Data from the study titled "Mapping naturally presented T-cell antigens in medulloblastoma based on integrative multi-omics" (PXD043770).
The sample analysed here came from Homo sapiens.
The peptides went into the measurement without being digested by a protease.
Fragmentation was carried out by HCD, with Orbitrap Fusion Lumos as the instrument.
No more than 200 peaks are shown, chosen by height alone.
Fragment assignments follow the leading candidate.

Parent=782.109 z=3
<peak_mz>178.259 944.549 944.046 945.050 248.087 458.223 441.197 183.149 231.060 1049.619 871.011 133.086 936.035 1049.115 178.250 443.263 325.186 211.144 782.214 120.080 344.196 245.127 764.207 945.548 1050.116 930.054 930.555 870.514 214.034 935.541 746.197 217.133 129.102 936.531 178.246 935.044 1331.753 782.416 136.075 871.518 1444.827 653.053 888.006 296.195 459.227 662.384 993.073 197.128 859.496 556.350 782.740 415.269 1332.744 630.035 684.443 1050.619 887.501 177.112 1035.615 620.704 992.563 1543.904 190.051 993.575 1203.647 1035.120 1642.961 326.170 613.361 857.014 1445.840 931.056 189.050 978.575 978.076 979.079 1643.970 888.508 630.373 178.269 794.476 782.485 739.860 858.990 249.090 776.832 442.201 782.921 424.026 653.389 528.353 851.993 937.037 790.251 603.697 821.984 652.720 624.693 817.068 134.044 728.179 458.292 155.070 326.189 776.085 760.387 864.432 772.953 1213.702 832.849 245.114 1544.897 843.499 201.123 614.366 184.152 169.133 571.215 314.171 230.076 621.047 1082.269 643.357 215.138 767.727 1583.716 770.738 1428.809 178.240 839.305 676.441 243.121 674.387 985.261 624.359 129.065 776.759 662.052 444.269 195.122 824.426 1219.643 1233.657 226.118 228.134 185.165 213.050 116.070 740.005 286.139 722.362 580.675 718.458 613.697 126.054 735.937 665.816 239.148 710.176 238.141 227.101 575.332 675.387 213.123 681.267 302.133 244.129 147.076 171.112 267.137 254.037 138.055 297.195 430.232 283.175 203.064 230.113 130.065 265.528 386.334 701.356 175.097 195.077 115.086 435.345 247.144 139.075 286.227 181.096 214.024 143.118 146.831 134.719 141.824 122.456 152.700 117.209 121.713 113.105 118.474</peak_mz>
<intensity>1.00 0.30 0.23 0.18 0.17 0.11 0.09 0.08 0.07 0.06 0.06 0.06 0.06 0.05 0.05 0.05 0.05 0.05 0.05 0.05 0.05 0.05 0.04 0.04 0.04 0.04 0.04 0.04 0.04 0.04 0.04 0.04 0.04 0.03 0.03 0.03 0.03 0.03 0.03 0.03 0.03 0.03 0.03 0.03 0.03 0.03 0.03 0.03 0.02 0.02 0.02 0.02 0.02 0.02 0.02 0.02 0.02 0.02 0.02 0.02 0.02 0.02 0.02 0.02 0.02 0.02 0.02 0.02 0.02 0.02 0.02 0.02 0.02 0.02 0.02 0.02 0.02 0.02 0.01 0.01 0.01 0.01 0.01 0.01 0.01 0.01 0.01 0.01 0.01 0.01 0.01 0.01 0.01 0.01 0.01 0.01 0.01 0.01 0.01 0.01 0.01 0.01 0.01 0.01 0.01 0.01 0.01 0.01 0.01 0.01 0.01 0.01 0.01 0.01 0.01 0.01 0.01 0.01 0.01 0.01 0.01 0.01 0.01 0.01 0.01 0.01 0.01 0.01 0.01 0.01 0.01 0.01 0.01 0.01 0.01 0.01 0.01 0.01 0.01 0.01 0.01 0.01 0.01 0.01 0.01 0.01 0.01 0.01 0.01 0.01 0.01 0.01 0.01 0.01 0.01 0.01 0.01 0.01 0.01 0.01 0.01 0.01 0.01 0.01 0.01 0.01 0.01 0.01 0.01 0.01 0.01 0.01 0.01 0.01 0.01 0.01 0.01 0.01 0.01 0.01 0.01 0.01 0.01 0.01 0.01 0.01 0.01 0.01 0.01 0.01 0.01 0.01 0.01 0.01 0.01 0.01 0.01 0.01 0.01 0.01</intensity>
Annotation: {"134.044": "y1", "248.087": "y2", "458.223": "y4", "245.127": "b2", "344.196": "b3", "443.263": "b4", "556.350": "b5", "684.443": "b6", "1213.702": "b10", "794.476": "b13^2", "858.990": "b14^2", "887.501": "b15^2", "944.046": "b16^2", "992.563": "b17^2", "1049.115": "b18^2", "230.076": "y2-H2O", "231.060": "y2-NH3", "441.197": "y4-NH3", "701.356": "y12-NH3^2", "735.937": "b12-H2O^2", "935.044": "b16-H2O^2", "217.133": "a2", "415.269": "a4", "528.353": "a5", "286.139": "internal-VEG", "296.195": "internal-PVV", "325.186": "internal-PIN", "120.080": "imm(F)", "249.090": "y2 M+1", "326.189": "internal-PIN M+1", "442.201": "y4-NH3 M+1", "444.269": "b4 M+1", "459.227": "y4 M+1", "888.006": "b15^2 M+1", "888.508": "b15^2 M+2", "935.541": "b16-H2O^2 M+1", "936.035": "b16-H2O^2 M+2", "936.531": "b16-H2O^2 M+3", "944.549": "b16^2 M+1", "945.050": "b16^2 M+2", "945.548": "b16^2 M+3", "993.073": "b17^2 M+1", "993.575": "b17^2 M+2", "1049.619": "b18^2 M+1", "1050.116": "b18^2 M+2", "1050.619": "b18^2 M+3"}
Best candidate: FPVVIKNKTWKFVEGLPIND
Conf.: 0.99
Formula: C113H174N26O28
Matched intensity: 42%
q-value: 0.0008
Source protein: Malate dehydrogenase, cytoplasmic (MDH1, P40925)
Location: 288-307
Species: Homo sapiens
Stretches of unproven order: F1-P2, N7-W10, K11-V13